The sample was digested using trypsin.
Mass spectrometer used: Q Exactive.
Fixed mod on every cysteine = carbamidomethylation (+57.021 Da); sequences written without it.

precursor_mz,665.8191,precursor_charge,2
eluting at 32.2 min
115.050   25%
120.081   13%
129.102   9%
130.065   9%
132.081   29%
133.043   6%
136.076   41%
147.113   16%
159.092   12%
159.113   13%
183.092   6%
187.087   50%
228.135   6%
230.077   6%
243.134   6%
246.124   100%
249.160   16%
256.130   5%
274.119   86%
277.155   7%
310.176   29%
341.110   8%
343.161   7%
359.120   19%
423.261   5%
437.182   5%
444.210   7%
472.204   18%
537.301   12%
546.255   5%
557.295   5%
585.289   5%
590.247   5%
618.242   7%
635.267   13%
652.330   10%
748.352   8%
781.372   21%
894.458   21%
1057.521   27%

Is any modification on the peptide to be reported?
No, none.

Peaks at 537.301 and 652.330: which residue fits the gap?
The two peaks differ by 115.029; this matches aspartate (D), residue mass 115.027.

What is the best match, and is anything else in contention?
SWYIEDNIYK (confidence 99%)

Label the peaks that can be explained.
147.113 y1
310.176 y2
423.261 y3
537.301 y4
652.330 y5
781.372 y6
894.458 y7
1057.521 y8
274.119 b2
437.182 b3
129.102 y1-H2O
246.124 a2
228.135 int NI
230.077 int DN
243.134 int IE
249.160 int YI-CO
277.155 int YI
341.110 int EDN-H2O
343.161 int DNI
359.120 int EDN
472.204 int IEDN
136.076 imm. Y
159.092 imm. W

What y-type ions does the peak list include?
y1, y2, y3, y4, y5, y6, y7 and y8.

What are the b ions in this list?
b2 and b3.

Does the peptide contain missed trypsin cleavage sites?
None.

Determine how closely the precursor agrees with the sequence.
The computed m/z is 665.8193; the error is therefore -0.4 ppm.